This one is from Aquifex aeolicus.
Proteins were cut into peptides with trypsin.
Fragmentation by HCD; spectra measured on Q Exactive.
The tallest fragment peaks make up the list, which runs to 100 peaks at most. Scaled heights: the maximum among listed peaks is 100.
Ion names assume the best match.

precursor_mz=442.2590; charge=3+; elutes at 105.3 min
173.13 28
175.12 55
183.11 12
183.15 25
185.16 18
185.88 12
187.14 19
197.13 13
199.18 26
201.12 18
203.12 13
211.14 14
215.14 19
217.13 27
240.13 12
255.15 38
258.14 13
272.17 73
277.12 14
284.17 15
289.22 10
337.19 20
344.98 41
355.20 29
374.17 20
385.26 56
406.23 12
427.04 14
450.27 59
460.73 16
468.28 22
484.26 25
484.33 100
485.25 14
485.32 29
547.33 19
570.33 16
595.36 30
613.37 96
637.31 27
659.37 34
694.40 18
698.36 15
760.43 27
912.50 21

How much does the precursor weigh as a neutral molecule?
Neutral mass = 3 × (m/z − 1.00728) = 1323.755 Da.

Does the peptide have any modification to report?
None.

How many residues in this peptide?
Peptide length = 11 residues.

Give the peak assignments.
y1 +R: 175.12
y2 +P: 272.17
y3 +L: 385.26
y4 +V: 484.33
y5 +E: 613.37
y6 +F: 760.43
b2 +EK: 258.14
b3 +P: 355.20
b4 +L: 468.28
y2-NH3: 255.15
y5-H2O: 595.36
b2-H2O: 240.13
b3-H2O: 337.19
b4-H2O: 450.27
b5-H2O: 547.33
int(PL-CO): 183.15
int(PL): 211.14
int(FE): 277.12
int(PFE): 374.17

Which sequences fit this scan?
  EKPLPFEVLPR (prob. 0.99)